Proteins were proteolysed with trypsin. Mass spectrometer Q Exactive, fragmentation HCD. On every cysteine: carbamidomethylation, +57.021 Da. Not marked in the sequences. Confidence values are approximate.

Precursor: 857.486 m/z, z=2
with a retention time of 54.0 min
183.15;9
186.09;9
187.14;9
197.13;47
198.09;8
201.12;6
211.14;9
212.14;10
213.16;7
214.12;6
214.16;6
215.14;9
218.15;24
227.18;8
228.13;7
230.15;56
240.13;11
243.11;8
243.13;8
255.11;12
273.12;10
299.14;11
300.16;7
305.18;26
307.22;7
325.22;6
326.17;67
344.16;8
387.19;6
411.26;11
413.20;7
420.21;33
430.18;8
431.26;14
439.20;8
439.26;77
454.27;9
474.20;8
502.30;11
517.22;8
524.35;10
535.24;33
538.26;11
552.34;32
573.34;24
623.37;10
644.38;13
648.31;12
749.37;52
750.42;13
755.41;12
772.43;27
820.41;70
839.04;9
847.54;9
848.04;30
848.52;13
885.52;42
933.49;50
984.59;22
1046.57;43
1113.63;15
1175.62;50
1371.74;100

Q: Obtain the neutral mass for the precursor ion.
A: 1712.957 Da. Working: subtract the proton mass 1.00728 from the m/z, then multiply by 2.

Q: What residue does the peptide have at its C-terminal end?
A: Lysine (K)

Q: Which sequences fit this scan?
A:
#1 LTKPVELIATLDDSAK 0.99

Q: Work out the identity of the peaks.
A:
218.15	y2
305.18	y3
420.21	y4
535.24	y5
648.31	y6
749.37	y7
820.41	y8
933.49	y9
1046.57	y10
1175.62	y11
1371.74	y13
750.42	y14(2+)
215.14	b2
201.12	y2-NH3
517.22	y5-H2O
197.13	b2-H2O
325.22	b3-H2O
187.14	a2
212.14	int. TK-H2O
227.18	int. LI
230.15	int. TK
243.13	int. EL
326.17	int. PVE
439.26	int. PVEL
454.27	int. KPVE
552.34	int. PVELI

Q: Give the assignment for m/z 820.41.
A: m/z 820.41 is y8: the last 8 residues (ATLDDSAK), charge 1+.